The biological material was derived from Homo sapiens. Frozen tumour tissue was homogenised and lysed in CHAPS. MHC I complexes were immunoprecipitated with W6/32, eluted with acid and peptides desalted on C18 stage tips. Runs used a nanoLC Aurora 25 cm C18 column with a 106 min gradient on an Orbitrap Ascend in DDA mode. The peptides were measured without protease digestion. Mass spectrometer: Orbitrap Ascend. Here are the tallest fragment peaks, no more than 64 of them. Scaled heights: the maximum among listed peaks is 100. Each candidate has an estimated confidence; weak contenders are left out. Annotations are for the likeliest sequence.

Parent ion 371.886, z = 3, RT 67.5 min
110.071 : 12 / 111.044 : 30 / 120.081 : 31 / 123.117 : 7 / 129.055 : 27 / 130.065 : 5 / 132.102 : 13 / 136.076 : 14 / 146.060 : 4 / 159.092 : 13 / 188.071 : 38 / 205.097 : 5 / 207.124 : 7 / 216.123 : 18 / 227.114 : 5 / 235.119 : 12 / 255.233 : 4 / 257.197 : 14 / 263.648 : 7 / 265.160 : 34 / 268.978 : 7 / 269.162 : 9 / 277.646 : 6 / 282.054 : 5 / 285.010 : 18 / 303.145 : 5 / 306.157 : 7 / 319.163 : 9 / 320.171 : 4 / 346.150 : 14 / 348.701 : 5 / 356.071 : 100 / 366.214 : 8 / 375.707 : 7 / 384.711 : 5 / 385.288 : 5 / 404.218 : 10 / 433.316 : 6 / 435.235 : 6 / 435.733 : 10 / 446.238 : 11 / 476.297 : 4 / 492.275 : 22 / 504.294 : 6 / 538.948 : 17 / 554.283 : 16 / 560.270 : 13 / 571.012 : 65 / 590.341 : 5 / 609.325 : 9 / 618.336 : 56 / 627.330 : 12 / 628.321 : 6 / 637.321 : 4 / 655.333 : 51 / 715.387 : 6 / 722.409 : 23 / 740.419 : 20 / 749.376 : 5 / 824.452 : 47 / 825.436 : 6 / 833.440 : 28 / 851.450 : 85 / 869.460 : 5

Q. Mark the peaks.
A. 110.071 = imm. H, 132.102 = y1, 136.076 = imm. Y, 277.646 = b4^2, 303.145 = b2-17, 319.163 = b5-18^2, 320.171 = b2, 366.214 = precursor-17^3, 375.707 = b6-18^2, 384.711 = b6^2, 435.235 = b7^2, 554.283 = b4, 637.321 = b5-18, 655.333 = b5, 851.450 = b7-18, 869.460 = b7

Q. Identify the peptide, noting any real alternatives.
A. YRPHTITLL (0.99)

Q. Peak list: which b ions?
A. b2, b4, b5, b6 and b7.